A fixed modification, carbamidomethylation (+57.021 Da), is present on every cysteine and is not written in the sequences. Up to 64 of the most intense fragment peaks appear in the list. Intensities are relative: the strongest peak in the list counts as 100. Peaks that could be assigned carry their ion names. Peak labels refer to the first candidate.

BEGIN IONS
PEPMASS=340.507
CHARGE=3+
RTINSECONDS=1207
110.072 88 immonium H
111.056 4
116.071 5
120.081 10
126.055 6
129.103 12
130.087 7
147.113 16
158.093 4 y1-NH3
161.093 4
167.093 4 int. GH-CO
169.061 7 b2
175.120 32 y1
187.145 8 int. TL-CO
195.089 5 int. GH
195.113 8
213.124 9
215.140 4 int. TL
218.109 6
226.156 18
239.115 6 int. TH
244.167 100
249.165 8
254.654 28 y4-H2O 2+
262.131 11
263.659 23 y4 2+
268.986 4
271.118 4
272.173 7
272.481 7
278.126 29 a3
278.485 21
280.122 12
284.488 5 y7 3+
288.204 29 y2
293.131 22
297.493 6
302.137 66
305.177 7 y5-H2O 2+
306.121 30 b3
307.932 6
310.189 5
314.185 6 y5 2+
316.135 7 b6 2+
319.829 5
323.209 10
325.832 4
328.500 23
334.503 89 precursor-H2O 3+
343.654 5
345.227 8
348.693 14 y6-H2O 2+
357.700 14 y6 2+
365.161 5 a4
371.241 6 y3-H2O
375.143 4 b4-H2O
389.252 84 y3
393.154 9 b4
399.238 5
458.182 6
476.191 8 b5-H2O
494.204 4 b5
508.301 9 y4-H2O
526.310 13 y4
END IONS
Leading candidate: [-17.0265]-QGHSTHTLR, 0.99
Theoretical neutral mass: 1018.4944 Da; Bond coverage: 7 of 8; Observed mass: 1018.499 Da; Stretches of unproven order: Q1-G2

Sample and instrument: This one is from Homo sapiens. Digest: trypsin. Fragmentation was done with HCD.